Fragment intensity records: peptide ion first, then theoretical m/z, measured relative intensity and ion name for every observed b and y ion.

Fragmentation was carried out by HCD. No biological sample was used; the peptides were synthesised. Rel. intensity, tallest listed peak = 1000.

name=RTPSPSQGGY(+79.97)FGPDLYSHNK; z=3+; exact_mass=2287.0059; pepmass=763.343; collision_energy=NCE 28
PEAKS
m=147.113 h=60 <y1>,
m=258.156 h=190 <b2>,
m=261.156 h=290 <y2>,
m=270.150 h=30 <b5++>,
m=313.666 h=40 <b6++>,
m=381.201 h=150 <y6++>,
m=398.215 h=180 <y3>,
m=406.206 h=70 <b8++>,
m=434.717 h=120 <b9++>,
m=442.241 h=690 <b4>,
m=485.247 h=470 <y4>,
m=487.241 h=800 <y8++>,
m=515.751 h=820 <y9++>,
m=556.232 h=560 <b10++>,
m=589.285 h=550 <y10++>,
m=626.326 h=300 <b6>,
m=629.766 h=120 <b11++>,
m=648.310 h=530 <y5>,
m=658.277 h=250 <b12++>,
m=710.800 h=70 <y11++>,
m=739.311 h=190 <y12++>,
m=754.384 h=610 <b7>,
m=761.394 h=320 <y6>,
m=764.317 h=580 <b14++>,
m=767.822 h=320 <y13++>,
m=811.406 h=300 <b8>,
m=820.859 h=60 <b15++>,
m=868.427 h=430 <b9>,
m=876.421 h=160 <y7>,
m=923.893 h=190 <y16++>,
m=973.474 h=750 <y8>,
m=1014.436 h=80 <b18++>,
m=1015.936 h=70 <y18++>,
m=1030.495 h=1000 <y9>,
m=1111.457 h=700 <b10>,
m=1177.564 h=390 <y10>,
m=1258.525 h=350 <b11>,
m=1315.547 h=350 <b12>,
m=1420.593 h=60 <y11>,
m=1527.626 h=70 <b14>,
m=1534.636 h=140 <y13>
//

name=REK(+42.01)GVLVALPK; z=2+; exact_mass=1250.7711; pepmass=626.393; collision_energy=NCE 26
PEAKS
m=147.113 h=40 <y1>,
m=244.166 h=860 <y2>,
m=357.250 h=60 <y3>,
m=363.219 h=30 <b6++>,
m=412.753 h=170 <b7++>,
m=428.287 h=40 <y4>,
m=448.272 h=190 <b8++>,
m=504.814 h=20 <b9++>,
m=527.355 h=10 <y5>,
m=612.346 h=30 <b5>,
m=725.430 h=70 <b6>,
m=824.499 h=90 <b7>,
m=895.536 h=300 <b8>,
m=1008.620 h=1000 <b9>
//

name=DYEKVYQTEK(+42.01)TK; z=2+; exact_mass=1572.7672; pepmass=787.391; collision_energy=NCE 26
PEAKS
m=147.113 h=60 <y1>,
m=248.160 h=130 <y2>,
m=279.098 h=180 <b2>,
m=408.140 h=180 <b3>,
m=418.266 h=130 <y3>,
m=536.235 h=130 <b4>,
m=547.309 h=70 <y4>,
m=583.824 h=450 <y9++>,
m=635.304 h=500 <b5>,
m=648.356 h=460 <y5>,
m=714.338 h=20 <b11++>,
m=729.877 h=350 <y11++>,
m=776.415 h=210 <y6>,
m=798.367 h=120 <b6>,
m=926.425 h=80 <b7>,
m=939.478 h=1000 <y7>,
m=1027.473 h=30 <b8>,
m=1038.547 h=630 <y8>,
m=1156.516 h=40 <b9>,
m=1166.642 h=150 <y9>,
m=1295.684 h=70 <y10>,
m=1326.621 h=60 <b10>,
m=1427.669 h=40 <b11>
//

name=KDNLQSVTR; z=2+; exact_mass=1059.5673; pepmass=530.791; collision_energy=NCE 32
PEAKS
m=175.119 h=140 <y1>,
m=244.129 h=90 <b2>,
m=276.167 h=70 <y2>,
m=358.172 h=30 <b3>,
m=375.235 h=70 <y3>,
m=462.267 h=310 <y4>,
m=471.256 h=30 <b4>,
m=590.326 h=580 <y5>,
m=599.315 h=20 <b5>,
m=703.410 h=280 <y6>,
m=817.453 h=580 <y7>,
m=886.463 h=30 <b8>,
m=932.480 h=1000 <y8>
//

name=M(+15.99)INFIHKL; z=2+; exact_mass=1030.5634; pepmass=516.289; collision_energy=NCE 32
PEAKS
m=132.102 h=80 <y1>,
m=260.197 h=920 <y2>,
m=261.127 h=420 <b2>,
m=375.170 h=240 <b3>,
m=386.229 h=70 <y6++>,
m=397.256 h=1000 <y3>,
m=442.771 h=30 <y7++>,
m=450.742 h=40 <b7++>,
m=510.340 h=260 <y4>,
m=522.238 h=270 <b4>,
m=635.322 h=140 <b5>,
m=657.408 h=280 <y5>,
m=771.451 h=950 <y6>,
m=884.535 h=160 <y7>
//

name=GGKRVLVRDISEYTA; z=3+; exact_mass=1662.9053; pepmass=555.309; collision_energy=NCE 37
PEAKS
m=191.103 h=180 <y2>,
m=399.246 h=10 <b4>,
m=433.788 h=20 <b8++>,
m=491.301 h=140 <b9++>,
m=547.843 h=30 <b10++>,
m=591.359 h=80 <b11++>,
m=655.881 h=1000 <b12++>,
m=737.412 h=230 <b13++>,
m=787.936 h=20 <b14++>
//

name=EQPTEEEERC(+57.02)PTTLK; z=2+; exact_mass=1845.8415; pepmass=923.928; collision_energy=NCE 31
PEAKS
m=147.113 h=100 <y1>,
m=258.108 h=170 <b2>,
m=260.197 h=80 <y2>,
m=361.245 h=40 <y3>,
m=559.345 h=60 <y5>,
m=631.806 h=20 <y10++>,
m=795.377 h=1000 <y13++>,
m=850.875 h=90 <b14++>,
m=859.407 h=90 <y14++>,
m=875.477 h=60 <y7>,
m=1004.519 h=70 <y8>,
m=1128.480 h=30 <b9>,
m=1133.562 h=90 <y9>,
m=1262.604 h=90 <y10>,
m=1288.511 h=20 <b10>,
m=1391.647 h=90 <y11>,
m=1486.611 h=30 <b12>,
m=1492.695 h=70 <y12>,
m=1589.748 h=390 <y13>
//

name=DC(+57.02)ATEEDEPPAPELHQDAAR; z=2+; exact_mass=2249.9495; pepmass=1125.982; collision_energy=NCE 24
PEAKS
m=175.119 h=90 <y1>,
m=246.156 h=40 <y2>,
m=317.193 h=170 <y3>,
m=347.102 h=70 <b3>,
m=432.220 h=50 <y4>,
m=448.150 h=40 <b4>,
m=560.279 h=70 <y5>,
m=577.192 h=60 <b5>,
m=651.333 h=490 <y12++>,
m=697.338 h=110 <y6>,
m=706.235 h=90 <b6>,
m=715.855 h=30 <y13++>,
m=810.422 h=70 <y7>,
m=821.262 h=210 <b7>,
m=837.890 h=80 <y15++>,
m=902.411 h=40 <y16++>,
m=950.304 h=380 <b8>,
m=952.935 h=50 <y17++>,
m=988.453 h=90 <y18++>,
m=1036.517 h=480 <y9>,
m=1047.357 h=30 <b9>,
m=1068.469 h=230 <y19++>,
m=1204.607 h=140 <y11>,
m=1215.447 h=100 <b11>,
m=1301.660 h=1000 <y12>,
m=1430.702 h=170 <y13>,
m=1545.729 h=60 <y14>,
m=1674.772 h=40 <y15>,
m=1691.685 h=40 <b15>,
m=1803.814 h=20 <y16>,
m=1934.771 h=20 <b17>
//

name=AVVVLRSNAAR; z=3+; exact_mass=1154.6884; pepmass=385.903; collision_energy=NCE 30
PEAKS
m=171.113 h=170 <b2>,
m=175.119 h=140 <y1>,
m=270.181 h=30 <b3>,
m=337.688 h=20 <y6++>,
m=394.230 h=180 <y7++>,
m=443.764 h=400 <y8++>,
m=493.299 h=1000 <y9++>,
m=518.268 h=50 <y5>,
m=542.833 h=30 <y10++>
//

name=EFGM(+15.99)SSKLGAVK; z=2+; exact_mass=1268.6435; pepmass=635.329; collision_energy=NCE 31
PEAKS
m=147.113 h=830 <y1>,
m=246.181 h=360 <y2>,
m=277.118 h=190 <b2>,
m=317.218 h=100 <y3>,
m=334.140 h=150 <b3>,
m=374.240 h=300 <y4>,
m=395.245 h=50 <y8++>,
m=468.763 h=190 <y9++>,
m=481.175 h=60 <b4>,
m=487.324 h=270 <y5>,
m=497.273 h=1000 <y10++>,
m=512.742 h=30 <b10++>,
m=568.207 h=20 <b5>,
m=570.808 h=600 <y11++>,
m=615.419 h=170 <y6>,
m=702.451 h=290 <y7>,
m=789.483 h=740 <y8>,
m=896.418 h=60 <b8>,
m=936.518 h=130 <y9>,
m=953.440 h=30 <b9>,
m=993.540 h=540 <y10>,
m=1024.477 h=120 <b10>,
m=1123.545 h=90 <b11>
//

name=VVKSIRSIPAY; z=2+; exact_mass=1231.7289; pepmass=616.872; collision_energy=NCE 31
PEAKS
m=182.081 h=320 <y1>,
m=199.144 h=250 <b2>,
m=253.118 h=90 <y2>,
m=327.239 h=20 <b3>,
m=350.171 h=1000 <y3>,
m=385.748 h=20 <b7++>,
m=414.271 h=50 <b4>,
m=442.290 h=90 <b8++>,
m=490.816 h=120 <b9++>,
m=517.803 h=630 <y9++>,
m=526.335 h=140 <b10++>,
m=567.338 h=130 <y10++>,
m=683.456 h=30 <b6>,
m=706.388 h=80 <y6>,
m=770.488 h=110 <b7>,
m=819.472 h=130 <y7>,
m=883.572 h=630 <b8>,
m=906.504 h=820 <y8>,
m=1034.599 h=800 <y9>,
m=1051.662 h=130 <b10>,
m=1133.668 h=50 <y10>
//

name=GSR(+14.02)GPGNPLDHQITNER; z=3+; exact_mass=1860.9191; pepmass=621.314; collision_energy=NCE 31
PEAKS
m=175.119 h=400 <y1>,
m=320.662 h=80 <b7++>,
m=369.188 h=550 <b8++>,
m=449.230 h=770 <y7++>,
m=506.744 h=100 <y8++>,
m=519.252 h=530 <y4>,
m=551.773 h=460 <b11++>,
m=611.812 h=610 <y10++>,
m=615.802 h=700 <b12++>,
m=632.336 h=800 <y5>,
m=640.316 h=1000 <b7>,
m=672.344 h=220 <b13++>,
m=760.395 h=950 <y6>,
m=774.382 h=240 <y14++>,
m=844.411 h=100 <b16++>,
m=897.454 h=550 <y7>,
m=965.480 h=890 <b10>,
m=1012.481 h=790 <y8>
//

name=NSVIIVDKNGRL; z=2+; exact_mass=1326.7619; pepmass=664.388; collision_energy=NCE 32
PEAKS
m=202.082 h=320 <b2>,
m=301.151 h=750 <b3>,
m=345.224 h=30 <y3>,
m=401.233 h=70 <y7++>,
m=414.235 h=310 <b4>,
m=457.775 h=160 <y8++>,
m=459.267 h=80 <y4>,
m=514.317 h=210 <y9++>,
m=527.319 h=80 <b5>,
m=563.851 h=150 <y10++>,
m=587.362 h=330 <y5>,
m=598.841 h=20 <b11++>,
m=607.367 h=120 <y11++>,
m=626.387 h=10 <b6>,
m=702.389 h=390 <y6>,
m=741.414 h=10 <b7>,
m=801.458 h=850 <y7>,
m=914.542 h=1000 <y8>,
m=1027.626 h=790 <y9>,
m=1126.694 h=100 <y10>
//

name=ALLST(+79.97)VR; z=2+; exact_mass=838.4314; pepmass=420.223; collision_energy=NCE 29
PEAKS
m=175.119 h=360 <y1>,
m=185.128 h=770 <b2>,
m=274.187 h=510 <y2>,
m=298.213 h=40 <b3>,
m=328.162 h=100 <y5++>,
m=384.704 h=20 <y6++>,
m=455.201 h=20 <y3>,
m=542.233 h=510 <y4>,
m=655.317 h=1000 <y5>,
m=768.402 h=50 <y6>
//